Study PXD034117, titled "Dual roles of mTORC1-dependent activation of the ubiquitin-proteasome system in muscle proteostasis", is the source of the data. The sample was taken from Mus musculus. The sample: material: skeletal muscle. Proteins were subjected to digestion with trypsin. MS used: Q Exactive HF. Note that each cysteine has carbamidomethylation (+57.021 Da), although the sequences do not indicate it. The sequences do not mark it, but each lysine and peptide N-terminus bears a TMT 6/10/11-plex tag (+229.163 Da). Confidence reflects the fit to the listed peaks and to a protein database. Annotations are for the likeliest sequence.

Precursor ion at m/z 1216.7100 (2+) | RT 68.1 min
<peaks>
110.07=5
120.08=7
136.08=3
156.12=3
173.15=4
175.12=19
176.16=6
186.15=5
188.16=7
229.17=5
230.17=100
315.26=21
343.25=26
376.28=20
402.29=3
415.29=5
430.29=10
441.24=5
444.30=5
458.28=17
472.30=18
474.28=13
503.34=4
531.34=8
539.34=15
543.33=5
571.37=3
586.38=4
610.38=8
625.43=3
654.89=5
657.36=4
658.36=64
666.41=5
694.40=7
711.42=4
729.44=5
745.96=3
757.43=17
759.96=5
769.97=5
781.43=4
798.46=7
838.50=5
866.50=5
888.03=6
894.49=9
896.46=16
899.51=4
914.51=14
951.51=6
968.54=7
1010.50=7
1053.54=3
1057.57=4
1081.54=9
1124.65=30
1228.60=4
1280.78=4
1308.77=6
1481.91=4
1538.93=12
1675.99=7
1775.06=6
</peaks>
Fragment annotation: 175.12 = y1, 474.28 = y3, 914.51 = y7, 1124.65 = y9, 1481.91 = y10, 1538.93 = y11, 769.97 = y11^2, 1675.99 = y12, 838.50 = y12^2, 1775.06 = y13, 888.03 = y13^2, 343.25 = b1, 472.30 = b2, 543.33 = b3, 658.36 = b4, 757.43 = b5, 894.49 = b6, 951.51 = b7, 1308.77 = b8, 654.89 = b8^2, 759.96 = b10^2, 315.26 = a1, 444.30 = a2, 729.44 = a5, 866.50 = a6, 1280.78 = a8, 415.29 = internal-GK, 441.24 = internal-PTIE, 625.43 = internal-GKPL, 110.07 = immonium H, 230.17 = whole tag
Matches:
1) LEADVHGKPLPTIEWLR | firm
PTMs: only the fixed ones | Molecular formula: C107[13C]8H184N26[15N]2O29 | Protein: Titin (Ttn, A2ASS6) | Taxon: Mus musculus | Measured neutral mass: 2431.405 Da | Order not fixed by the main ion series: P9-L10, P11-E14, W15-L16